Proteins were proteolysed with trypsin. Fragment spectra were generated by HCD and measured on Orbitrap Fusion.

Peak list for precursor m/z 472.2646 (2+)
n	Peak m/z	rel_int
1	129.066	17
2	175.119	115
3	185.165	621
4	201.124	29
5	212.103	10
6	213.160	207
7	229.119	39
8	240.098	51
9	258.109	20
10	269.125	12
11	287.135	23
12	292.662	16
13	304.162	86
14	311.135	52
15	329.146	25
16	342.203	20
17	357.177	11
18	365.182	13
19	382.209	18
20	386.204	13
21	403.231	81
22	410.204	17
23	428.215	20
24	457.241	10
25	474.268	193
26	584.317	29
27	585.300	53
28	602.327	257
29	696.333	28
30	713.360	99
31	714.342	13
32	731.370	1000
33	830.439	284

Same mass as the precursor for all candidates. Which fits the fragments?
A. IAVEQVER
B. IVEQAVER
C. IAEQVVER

Candidate B. Totals of matched b and y ions: 4 for A, 9 for B and 4 for C.

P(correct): 99%
What each peak is: y1 175.119, a2 185.165, internal-VE-28 201.124, b2 213.160, internal-VE 229.119, internal-EQ-18 240.098, internal-EQ 258.109, y2-17 287.135, y5-18(2+) 292.662, y2 304.162, internal-EQA-18 311.135, internal-EQA 329.146, b3 342.203, internal-VEQ 357.177, y3-17 386.204, y3 403.231, internal-VEQA 428.215, y4-17 457.241, y4 474.268, y5-18 584.317, y5-17 585.300, y5 602.327, y6-18 713.360, y6-17 714.342, y6 731.370, y7 830.439